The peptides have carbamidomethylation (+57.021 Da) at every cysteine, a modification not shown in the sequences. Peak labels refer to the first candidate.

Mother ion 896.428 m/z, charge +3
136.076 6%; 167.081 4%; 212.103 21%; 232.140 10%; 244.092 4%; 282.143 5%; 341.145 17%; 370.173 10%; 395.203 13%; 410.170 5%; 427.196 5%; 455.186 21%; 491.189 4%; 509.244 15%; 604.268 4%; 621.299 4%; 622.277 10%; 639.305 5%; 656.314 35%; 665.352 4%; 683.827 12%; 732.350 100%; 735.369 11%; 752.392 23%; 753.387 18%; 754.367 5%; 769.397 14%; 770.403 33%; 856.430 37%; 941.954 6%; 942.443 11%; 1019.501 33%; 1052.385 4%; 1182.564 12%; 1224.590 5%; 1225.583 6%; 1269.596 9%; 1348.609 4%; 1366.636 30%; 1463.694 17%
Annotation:
232.140,y2 +GR
395.203,y3 +Y
509.244,y4 +N
656.314,y5 +F
769.397,y6 +I
856.430,y7 +S
1019.501,y8 +Y
1182.564,y9 +Y
1269.596,y10 +S
1366.636,y11 +P
683.827,y11^2
1463.694,y12 +P
732.350,y12^2
770.403,b8
1224.590,b12
167.081,b2-H2O
639.305,b7-H2O
752.392,b8-H2O
753.387,b8-NH3
212.103,internal-PN
244.092,internal-NE
282.143,internal-PPS
341.145,internal-PNE
370.173,internal-PGTN
455.186,internal-PNEN
136.076,immonium Y
1225.583,b12 13C
Proposed sequence: SPGTNSLLPNENPPSYYSIFNYGR (prob. 0.99)
Modified residues: none
Chemical formula: C121H175N31O39
Calculated mass: 2686.2663 Da
Protein: Transmembrane protein 171 (TMEM171, Q8WVE6)
Residues: 239-262
Species: Homo sapiens
Measured neutral mass: 2686.262 Da
Residues the ladder does not order: S1-L8, P9-N12, G23-R24

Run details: Sample from Homo sapiens. The experiment used HCD for fragmentation.